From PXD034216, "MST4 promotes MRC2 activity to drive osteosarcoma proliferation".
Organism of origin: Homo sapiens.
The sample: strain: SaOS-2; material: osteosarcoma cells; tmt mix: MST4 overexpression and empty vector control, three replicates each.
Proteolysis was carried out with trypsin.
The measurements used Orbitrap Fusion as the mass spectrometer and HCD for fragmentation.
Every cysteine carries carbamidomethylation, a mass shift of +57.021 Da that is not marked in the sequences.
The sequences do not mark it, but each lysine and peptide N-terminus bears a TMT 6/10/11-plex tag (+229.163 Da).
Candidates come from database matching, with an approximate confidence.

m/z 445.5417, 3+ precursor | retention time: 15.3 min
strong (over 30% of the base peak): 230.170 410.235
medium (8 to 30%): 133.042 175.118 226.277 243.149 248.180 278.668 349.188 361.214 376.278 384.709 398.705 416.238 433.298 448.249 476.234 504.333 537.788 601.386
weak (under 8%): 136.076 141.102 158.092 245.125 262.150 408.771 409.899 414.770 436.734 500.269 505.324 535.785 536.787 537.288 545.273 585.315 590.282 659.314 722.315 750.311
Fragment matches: 175.118 y1 +R, 262.150 y2 +S, 448.249 y4 +SV, 585.315 y5 +H, 361.214 b1 +M, 476.234 b2 +D, 590.282 b3 +N, 750.311 b4 +C, 158.092 y1-NH3, 245.125 y2-NH3, 722.315 a4, 133.042 imm. C(cam), 230.170 tag ion
Best hit: MDNCHSVSR, 99%
Modifications: only the fixed ones
Calculated monoisotopic mass: 1333.6070 Da
Error: -2.8 ppm
Bonds covered: 7 of 8
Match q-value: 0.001
Taxon: Homo sapiens
Measured neutral mass: 1333.603 Da
Order taken from the database: S6-V7